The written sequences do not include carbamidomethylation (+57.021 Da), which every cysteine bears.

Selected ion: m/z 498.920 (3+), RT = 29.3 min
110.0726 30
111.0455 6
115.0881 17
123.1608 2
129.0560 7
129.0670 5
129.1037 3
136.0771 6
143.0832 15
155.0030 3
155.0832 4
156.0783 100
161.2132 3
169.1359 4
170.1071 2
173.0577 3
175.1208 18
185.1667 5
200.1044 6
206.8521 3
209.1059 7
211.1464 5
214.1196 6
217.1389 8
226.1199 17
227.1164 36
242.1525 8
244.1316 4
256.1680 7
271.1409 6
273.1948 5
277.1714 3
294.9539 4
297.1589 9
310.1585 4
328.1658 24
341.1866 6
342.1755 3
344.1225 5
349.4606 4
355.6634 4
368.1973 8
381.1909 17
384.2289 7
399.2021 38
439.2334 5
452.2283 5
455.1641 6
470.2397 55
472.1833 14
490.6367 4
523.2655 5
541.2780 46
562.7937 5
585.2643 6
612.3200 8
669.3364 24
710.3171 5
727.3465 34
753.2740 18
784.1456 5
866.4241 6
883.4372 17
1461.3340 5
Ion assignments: 110.0726: immonium H, 115.0881: a2, 129.0670: internal-GA, 143.0832: b2, 156.0783: y1, 173.0577: internal-GD, 200.1044: y4^2, 209.1059: y2-H2O, 214.1196: internal-AAA, 226.1199: internal-AAT-H2O, 227.1164: y2, 242.1525: internal-IQ, 244.1316: internal-AAT, 256.1680: b3, 271.1409: y6^2, 310.1585: y3-H2O, 328.1658: y3, 344.1225: internal-GNGD, 381.1909: y4-H2O, 384.2289: b4, 399.2021: y4, 452.2283: y5-H2O, 470.2397: y5, 523.2655: y6-H2O, 541.2780: y6, 612.3200: b7, 669.3364: y8, 710.3171: b8-NH3, 727.3465: b8, 883.4372: b10
Peptide matches:
1. AAIQGNGDVGAAAATAH 99%
PTMs: none | Elemental formula: C61H99N21O23 | Calculated monoisotopic mass: 1493.7223 Da | Intensity explained: 74% | Cleavages seen: 13 of 16 | Protein: SUN domain-containing protein 1 (SUN1, O94901) | Position in protein: 164-180 | Order not shown by the fragments: G5-G7

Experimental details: Taxonomy: Homo sapiens. Ion dissociation was performed by HCD.